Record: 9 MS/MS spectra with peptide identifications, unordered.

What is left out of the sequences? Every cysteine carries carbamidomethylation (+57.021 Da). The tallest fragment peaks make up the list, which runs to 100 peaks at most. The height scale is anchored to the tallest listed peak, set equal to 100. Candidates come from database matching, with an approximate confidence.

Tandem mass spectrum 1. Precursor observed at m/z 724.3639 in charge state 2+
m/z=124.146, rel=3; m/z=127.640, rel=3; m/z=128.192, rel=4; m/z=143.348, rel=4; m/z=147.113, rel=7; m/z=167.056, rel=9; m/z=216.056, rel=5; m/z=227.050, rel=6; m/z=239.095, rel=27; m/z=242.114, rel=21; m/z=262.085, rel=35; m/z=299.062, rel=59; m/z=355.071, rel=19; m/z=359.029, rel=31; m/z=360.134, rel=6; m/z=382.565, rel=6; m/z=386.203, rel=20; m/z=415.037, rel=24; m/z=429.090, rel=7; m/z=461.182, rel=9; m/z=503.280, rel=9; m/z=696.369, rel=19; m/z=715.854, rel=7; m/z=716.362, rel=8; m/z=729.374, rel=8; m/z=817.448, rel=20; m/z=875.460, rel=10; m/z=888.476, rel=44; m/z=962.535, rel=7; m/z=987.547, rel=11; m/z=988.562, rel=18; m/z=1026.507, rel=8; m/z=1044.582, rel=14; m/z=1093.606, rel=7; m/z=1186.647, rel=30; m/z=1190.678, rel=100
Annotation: 147.113 y1; 262.085 b2; 360.134 CAQ internal; 386.203 y3-H2O; 461.182 b4; 503.280 y4; 715.854 parent-NH3²⁺; 716.362 parent-NH3²⁺+i; 817.448 y7; 888.476 y8; 987.547 y9; 1026.507 b10-H2O; 1186.647 y11
First choice: TCAQVATNVVEQK (0.99)
Calculated mass: 1446.7137 Da
Bonds covered: 6 of 12

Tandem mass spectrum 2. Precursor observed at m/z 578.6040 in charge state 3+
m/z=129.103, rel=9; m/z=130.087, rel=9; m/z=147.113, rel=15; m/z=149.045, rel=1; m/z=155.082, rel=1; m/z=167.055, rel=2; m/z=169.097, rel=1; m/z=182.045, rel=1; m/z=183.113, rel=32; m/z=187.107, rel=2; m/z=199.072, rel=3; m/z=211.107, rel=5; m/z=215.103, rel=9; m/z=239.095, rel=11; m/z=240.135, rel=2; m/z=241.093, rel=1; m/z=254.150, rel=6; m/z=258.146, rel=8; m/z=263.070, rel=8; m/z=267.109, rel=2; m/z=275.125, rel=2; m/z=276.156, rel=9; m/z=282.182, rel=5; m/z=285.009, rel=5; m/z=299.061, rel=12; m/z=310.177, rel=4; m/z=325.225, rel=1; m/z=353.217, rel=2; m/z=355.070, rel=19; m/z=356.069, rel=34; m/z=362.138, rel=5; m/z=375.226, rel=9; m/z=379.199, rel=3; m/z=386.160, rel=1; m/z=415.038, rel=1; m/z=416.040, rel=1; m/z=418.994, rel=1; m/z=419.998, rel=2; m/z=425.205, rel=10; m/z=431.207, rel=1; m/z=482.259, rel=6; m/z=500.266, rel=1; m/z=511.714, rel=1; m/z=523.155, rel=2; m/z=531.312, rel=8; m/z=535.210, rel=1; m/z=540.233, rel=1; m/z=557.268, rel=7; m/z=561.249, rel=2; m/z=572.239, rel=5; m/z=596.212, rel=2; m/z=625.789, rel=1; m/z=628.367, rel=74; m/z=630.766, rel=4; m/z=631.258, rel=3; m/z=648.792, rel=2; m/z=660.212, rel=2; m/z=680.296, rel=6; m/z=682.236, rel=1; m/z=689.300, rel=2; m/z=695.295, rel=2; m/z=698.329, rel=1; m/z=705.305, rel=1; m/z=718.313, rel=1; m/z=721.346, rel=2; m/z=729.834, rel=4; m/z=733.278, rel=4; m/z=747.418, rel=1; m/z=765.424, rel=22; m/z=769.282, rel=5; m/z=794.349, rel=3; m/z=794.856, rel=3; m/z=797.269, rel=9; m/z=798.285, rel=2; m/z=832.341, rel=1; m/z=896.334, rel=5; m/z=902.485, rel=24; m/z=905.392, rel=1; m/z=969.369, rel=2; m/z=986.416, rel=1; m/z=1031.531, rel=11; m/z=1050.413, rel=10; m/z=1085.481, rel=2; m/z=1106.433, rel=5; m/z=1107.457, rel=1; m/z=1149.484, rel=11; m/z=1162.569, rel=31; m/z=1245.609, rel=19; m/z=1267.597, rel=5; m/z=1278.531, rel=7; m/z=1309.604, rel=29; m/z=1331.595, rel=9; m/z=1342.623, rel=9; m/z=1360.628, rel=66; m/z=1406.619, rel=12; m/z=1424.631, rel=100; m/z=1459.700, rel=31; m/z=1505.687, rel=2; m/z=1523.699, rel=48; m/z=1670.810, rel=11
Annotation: 129.103 y1-H2O; 130.087 y1-NH3; 147.113 y1; 155.082 PG internal; 183.113 a2; 187.107 VD-CO internal; 211.107 b2; 215.103 VD internal; 254.150 PGV internal; 258.146 y2-H2O; 263.070 DM[Oxidation] internal; 267.109 EH internal; 275.125 HH internal; 276.156 y2; 282.182 a3; 310.177 b3; 353.217 PGVV internal; 362.138 VDM[Oxidation] internal; 375.226 y3; 425.205 b4; 482.259 PGVVE internal; 523.155 DM[Oxidation]ME internal; 531.312 y5; 535.210 MEHH internal; 557.268 parent-CH4SO³⁺; 572.239 b5; 628.367 y6; 630.766 b11²⁺; 680.296 b12²⁺; 729.834 b13²⁺; 747.418 y7-H2O; 765.424 y7; 794.349 b14²⁺; 794.856 b14²⁺+i; 902.485 y8; 969.369 b8; 1031.531 y9; 1106.433 b9; 1162.569 y10; 1245.609 y11-CH4SO; 1309.604 y11; 1360.628 y12-CH4SO; 1406.619 y12-H2O; 1424.631 y12; 1459.700 y13-CH4SO; 1505.687 y13-H2O; 1523.699 y13
First choice: [Gln->pyro-Glu]-QVVDM[Oxidation]MEHHPGVVEK (0.98)
Calculated mass: 1732.7913 Da
Bonds covered: 13 of 14

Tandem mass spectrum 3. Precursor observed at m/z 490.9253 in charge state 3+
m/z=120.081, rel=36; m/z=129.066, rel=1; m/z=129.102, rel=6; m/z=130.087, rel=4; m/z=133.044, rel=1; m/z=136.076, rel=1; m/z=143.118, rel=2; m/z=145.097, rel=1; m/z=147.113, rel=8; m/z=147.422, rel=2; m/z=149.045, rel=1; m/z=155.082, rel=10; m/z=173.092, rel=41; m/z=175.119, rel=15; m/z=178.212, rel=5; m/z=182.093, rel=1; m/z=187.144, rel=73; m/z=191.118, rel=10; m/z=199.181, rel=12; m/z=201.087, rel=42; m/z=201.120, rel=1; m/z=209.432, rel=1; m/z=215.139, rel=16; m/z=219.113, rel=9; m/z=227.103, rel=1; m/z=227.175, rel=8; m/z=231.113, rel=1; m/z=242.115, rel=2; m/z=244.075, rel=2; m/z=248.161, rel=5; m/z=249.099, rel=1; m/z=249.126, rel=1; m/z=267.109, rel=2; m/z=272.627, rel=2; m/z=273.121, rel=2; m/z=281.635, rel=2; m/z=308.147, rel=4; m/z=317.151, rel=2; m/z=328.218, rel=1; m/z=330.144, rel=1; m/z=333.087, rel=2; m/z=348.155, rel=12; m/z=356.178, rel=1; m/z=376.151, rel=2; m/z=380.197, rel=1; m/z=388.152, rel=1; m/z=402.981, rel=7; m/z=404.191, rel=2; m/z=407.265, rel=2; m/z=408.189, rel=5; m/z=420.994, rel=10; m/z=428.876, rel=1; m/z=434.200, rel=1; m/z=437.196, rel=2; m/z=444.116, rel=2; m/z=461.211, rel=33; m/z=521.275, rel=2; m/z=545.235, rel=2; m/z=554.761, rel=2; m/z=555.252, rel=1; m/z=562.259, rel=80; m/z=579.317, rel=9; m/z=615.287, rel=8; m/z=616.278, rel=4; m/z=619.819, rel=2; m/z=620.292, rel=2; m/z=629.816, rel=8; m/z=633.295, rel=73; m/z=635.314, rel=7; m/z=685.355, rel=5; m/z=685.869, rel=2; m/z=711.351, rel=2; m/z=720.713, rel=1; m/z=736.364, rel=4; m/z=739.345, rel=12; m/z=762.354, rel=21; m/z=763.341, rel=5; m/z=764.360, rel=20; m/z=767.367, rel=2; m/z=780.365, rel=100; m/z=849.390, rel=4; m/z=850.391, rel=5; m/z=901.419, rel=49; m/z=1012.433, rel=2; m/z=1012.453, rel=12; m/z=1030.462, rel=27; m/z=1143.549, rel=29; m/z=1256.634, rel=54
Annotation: 129.102 y1-H2O; 130.087 y1-NH3; 133.044 immonium C(cam); 147.113 y1; 187.144 a2; 215.139 b2; 248.161 y2; 328.218 b3; 408.189 y3; 521.275 y4; 619.819 y10-H2O²⁺; 635.314 y5; 685.355 y11²⁺; 764.360 y6; 901.419 y7; 1012.453 y8-H2O; 1030.462 y8; 1143.549 y9; 1256.634 y10
First choice: TLILEHENLCTK (0.99)
Calculated mass: 1469.7548 Da
Bonds covered: 11 of 11

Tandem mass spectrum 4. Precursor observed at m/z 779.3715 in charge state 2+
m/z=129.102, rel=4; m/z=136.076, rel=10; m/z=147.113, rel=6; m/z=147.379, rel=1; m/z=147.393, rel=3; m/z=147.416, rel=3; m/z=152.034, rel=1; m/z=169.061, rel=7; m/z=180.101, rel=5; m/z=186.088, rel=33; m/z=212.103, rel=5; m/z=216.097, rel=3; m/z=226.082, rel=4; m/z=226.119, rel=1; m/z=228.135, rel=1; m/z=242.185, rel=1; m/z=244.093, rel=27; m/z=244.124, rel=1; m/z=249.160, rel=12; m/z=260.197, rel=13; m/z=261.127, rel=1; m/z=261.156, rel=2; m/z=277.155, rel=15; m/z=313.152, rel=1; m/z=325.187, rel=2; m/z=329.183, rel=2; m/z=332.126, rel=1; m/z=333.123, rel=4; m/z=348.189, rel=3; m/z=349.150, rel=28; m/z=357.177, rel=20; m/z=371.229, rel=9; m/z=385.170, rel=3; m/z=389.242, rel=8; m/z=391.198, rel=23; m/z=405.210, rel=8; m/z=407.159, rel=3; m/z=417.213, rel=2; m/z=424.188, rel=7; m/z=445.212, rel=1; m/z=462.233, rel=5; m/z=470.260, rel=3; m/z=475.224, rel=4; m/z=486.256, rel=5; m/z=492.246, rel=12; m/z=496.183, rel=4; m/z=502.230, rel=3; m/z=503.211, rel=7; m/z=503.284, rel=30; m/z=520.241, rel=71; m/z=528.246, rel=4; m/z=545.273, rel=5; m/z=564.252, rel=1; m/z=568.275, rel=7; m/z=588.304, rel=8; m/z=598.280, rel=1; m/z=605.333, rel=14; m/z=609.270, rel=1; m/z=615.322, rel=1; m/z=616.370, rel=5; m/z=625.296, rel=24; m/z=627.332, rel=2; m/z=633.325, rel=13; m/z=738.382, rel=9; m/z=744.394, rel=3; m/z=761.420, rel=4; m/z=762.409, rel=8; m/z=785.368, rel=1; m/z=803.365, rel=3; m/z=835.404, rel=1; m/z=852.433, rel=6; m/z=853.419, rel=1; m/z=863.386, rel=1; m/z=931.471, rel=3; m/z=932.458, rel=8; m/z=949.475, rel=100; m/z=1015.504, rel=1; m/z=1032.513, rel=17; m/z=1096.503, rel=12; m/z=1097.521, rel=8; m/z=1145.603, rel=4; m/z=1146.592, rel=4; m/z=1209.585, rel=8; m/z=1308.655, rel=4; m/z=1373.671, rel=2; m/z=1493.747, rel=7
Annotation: 129.102 y1-H2O; 136.076 immonium Y; 147.113 y1; 169.061 b2-NH3; 186.088 b2; 261.156 y2; 325.187 PNI internal; 332.126 b3-NH3; 348.189 y3; 349.150 b3; 391.198 IGYG internal; 405.210 y4; 424.188 YLM[Oxidation] internal; 445.212 b4-NH3; 462.233 b4; 545.273 b5-CH4SO; 568.275 y5; 609.270 b5; 625.296 y6; 738.382 y7; 835.404 y8-NH3; 931.471 y9-H2O; 932.458 y9-NH3; 949.475 y9; 1032.513 y10-CH4SO; 1096.503 y10; 1145.603 y11-CH4SO; 1209.585 y11; 1308.655 y12-CH4SO
First choice: GQYLM[Oxidation]PNIGYGSNK (0.99)
Calculated mass: 1556.7293 Da
Bonds covered: 11 of 13

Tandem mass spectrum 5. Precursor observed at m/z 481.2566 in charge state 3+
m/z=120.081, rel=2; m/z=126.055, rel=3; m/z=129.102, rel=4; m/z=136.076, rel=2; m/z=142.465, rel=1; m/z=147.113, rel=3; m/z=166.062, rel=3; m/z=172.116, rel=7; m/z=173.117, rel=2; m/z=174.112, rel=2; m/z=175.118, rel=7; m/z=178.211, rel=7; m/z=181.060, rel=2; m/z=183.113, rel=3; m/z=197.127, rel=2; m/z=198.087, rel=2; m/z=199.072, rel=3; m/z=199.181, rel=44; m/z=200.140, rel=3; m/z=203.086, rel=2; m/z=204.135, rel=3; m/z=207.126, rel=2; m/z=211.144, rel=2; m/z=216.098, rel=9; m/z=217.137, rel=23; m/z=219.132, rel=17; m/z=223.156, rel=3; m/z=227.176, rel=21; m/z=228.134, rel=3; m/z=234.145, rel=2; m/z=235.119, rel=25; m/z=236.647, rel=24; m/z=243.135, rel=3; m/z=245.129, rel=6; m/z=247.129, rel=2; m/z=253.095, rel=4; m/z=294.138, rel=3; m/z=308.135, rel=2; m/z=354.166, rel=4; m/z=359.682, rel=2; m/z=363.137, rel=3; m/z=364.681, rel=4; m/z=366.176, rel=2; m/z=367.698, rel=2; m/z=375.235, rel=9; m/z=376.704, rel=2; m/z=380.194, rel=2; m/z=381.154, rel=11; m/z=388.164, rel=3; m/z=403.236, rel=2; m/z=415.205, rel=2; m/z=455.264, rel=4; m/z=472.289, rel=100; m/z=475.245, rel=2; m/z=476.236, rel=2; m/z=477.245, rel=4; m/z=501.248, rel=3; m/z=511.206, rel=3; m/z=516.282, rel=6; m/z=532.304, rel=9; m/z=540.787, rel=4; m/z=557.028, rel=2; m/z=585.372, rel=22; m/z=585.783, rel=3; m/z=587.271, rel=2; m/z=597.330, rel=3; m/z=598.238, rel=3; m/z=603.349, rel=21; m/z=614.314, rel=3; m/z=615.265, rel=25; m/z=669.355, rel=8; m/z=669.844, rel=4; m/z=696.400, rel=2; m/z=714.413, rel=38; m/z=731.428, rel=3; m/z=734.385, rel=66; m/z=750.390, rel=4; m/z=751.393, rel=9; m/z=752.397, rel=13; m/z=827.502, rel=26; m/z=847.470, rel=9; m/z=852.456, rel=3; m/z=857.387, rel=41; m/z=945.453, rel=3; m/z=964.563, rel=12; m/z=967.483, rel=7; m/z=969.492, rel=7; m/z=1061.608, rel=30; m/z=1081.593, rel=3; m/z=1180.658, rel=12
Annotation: 175.118 y1; 207.126 HP-CO internal; 211.144 IP internal; 216.098 a2; 228.134 y4-NH3²⁺; 235.119 HP internal; 236.647 y4²⁺; 243.135 IE internal; 245.129 y2-NH3; 308.135 b5²⁺; 363.137 b3-H2O; 364.681 b6²⁺; 375.235 y3; 380.194 HIE internal; 381.154 b3; 455.264 y4-NH3; 472.289 y4; 475.245 parent-H2O³⁺; 477.245 PHIE internal; 585.372 y5; 587.271 a5; 598.238 b5-NH3; 615.265 b5; 696.400 y6-H2O; 714.413 y6; 827.502 y7; 857.387 b7; 964.563 y8; 1061.608 y9; 1180.658 y10-H2O
First choice: NEHPHIEIPLSR (0.99)
Calculated mass: 1440.7474 Da
Bonds covered: 8 of 11

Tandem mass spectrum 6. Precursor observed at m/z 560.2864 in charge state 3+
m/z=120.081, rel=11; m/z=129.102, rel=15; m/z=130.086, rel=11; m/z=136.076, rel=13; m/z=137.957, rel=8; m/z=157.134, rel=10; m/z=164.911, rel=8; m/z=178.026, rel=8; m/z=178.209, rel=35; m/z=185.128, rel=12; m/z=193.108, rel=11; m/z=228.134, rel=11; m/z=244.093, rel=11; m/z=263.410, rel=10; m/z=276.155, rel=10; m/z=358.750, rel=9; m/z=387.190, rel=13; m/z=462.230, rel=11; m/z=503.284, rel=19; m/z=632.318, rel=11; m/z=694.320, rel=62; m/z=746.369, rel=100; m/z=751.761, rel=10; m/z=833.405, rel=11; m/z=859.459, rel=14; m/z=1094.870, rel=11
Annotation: 129.102 y1-H2O; 130.086 y1-NH3; 136.076 immonium Y; 157.134 a2; 185.128 b2; 228.134 NI internal; 244.093 NE internal; 276.155 y2; 387.190 y3-NH3; 462.230 b4; 503.284 y4; 632.318 y5; 746.369 y6; 859.459 y7
First choice: LAYNINMLNEVQEK (0.99)
Calculated mass: 1677.8396 Da
Bonds covered: 7 of 13

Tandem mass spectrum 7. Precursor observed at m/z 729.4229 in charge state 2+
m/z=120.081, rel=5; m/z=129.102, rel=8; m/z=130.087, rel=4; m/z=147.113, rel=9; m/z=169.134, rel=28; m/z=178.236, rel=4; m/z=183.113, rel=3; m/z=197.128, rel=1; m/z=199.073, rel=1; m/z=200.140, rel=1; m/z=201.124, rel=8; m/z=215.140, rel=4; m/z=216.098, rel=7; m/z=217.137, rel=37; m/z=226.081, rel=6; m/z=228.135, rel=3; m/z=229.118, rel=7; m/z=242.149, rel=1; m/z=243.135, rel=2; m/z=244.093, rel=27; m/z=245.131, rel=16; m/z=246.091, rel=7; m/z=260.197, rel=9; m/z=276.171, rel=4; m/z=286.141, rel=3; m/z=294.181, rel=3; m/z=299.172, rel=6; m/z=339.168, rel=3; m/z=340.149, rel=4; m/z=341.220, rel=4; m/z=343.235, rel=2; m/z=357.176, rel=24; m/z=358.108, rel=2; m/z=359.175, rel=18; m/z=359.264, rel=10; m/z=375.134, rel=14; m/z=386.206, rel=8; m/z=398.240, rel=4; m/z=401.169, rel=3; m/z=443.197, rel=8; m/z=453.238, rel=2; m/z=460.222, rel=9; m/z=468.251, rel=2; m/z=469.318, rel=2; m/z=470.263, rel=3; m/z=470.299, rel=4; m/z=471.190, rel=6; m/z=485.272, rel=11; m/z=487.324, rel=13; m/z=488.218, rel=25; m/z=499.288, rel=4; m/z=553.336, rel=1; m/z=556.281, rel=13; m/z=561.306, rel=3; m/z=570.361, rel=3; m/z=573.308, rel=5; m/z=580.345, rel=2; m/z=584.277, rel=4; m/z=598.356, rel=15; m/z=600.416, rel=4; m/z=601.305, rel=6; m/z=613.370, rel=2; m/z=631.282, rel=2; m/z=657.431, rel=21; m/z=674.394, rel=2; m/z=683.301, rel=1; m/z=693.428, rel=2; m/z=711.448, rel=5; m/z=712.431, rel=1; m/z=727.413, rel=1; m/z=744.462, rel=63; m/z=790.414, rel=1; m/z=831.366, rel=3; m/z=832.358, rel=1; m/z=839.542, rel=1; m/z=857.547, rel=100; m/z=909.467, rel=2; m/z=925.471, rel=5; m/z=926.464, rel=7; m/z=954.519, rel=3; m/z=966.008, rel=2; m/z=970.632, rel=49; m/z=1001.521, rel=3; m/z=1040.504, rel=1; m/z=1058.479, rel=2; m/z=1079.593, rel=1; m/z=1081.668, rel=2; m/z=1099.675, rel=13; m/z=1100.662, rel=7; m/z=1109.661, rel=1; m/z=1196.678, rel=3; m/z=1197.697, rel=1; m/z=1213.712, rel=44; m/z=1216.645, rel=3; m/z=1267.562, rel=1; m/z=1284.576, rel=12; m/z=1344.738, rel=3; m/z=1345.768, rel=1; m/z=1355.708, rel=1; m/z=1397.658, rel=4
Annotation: 129.102 y1-H2O; 130.087 y1-NH3; 147.113 y1; 183.113 LS-H2O internal; 200.140 QV-CO internal; 201.124 LS internal; 215.140 EI-CO internal; 216.098 NE-CO internal; 217.137 a2; 226.081 NE-H2O internal; 228.135 QV internal; 242.149 IQ internal; 243.135 EI internal; 244.093 NE internal; 245.131 b2; 246.091 MN internal; 260.197 y2; 299.172 GIQ internal; 339.168 NEI-H2O internal; 341.220 IQV internal; 357.176 NEI internal; 359.175 b3; 359.264 y3; 375.134 MNE internal; 386.206 SGIQ internal; 398.240 GIQV internal; 460.222 a4; 470.263 NEIL internal; 470.299 y4-NH3; 471.190 b4-NH3; 487.324 y4; 488.218 b4; 573.308 a5; 584.277 b5-NH3; 598.356 y11-H2O²⁺; 601.305 b5; 657.431 y6; 744.462 y7; 839.542 y8-H2O; 857.547 y8; 970.632 y9; 1081.668 y10-H2O; 1099.675 y10; 1196.678 y11-NH3; 1213.712 y11
First choice: LMNEILSGIQVIK (0.99)
Calculated mass: 1456.8323 Da
Bonds covered: 10 of 12

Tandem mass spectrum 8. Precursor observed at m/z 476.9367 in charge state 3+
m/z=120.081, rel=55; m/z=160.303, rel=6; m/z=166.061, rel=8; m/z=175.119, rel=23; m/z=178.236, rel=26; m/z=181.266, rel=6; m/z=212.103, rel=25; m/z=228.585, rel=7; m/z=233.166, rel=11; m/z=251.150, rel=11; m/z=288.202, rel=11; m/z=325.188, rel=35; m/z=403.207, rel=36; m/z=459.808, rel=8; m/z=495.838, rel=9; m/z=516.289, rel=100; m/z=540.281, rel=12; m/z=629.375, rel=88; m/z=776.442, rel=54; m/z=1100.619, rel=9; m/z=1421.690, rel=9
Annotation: 120.081 immonium F; 175.119 y1; 212.103 PN internal; 325.188 PNI internal; 403.207 y3; 516.289 y4; 540.281 b5; 629.375 y5; 776.442 y6; 1100.619 y9
First choice: ISQPNIFILNNR (0.99)
Calculated mass: 1427.7885 Da
Bonds covered: 7 of 11

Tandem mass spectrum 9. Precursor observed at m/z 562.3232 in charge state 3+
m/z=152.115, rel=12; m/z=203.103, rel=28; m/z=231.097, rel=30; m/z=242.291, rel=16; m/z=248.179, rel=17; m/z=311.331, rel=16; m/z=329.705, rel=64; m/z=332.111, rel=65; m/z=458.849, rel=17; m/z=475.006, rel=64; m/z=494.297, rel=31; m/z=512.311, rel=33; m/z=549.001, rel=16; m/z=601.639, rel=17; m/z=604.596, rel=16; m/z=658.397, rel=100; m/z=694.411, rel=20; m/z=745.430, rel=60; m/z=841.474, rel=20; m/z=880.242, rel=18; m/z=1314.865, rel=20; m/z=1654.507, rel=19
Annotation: 329.705 y6²⁺; 494.297 b5-H2O; 512.311 b5; 658.397 y6; 694.411 b7-H2O; 745.430 y7; 841.474 b8
First choice: TPLSLISEVSPVALMK (0.90)
Calculated mass: 1683.9481 Da
Bonds covered: 4 of 15

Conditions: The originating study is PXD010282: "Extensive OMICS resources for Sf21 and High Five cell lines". Organisms in this study: Spodoptera frugiperda and Trichoplusia ni. Proteolysis was carried out with trypsin. Where isotope peaks gave a fragment's charge, it was converted to its singly charged m/z.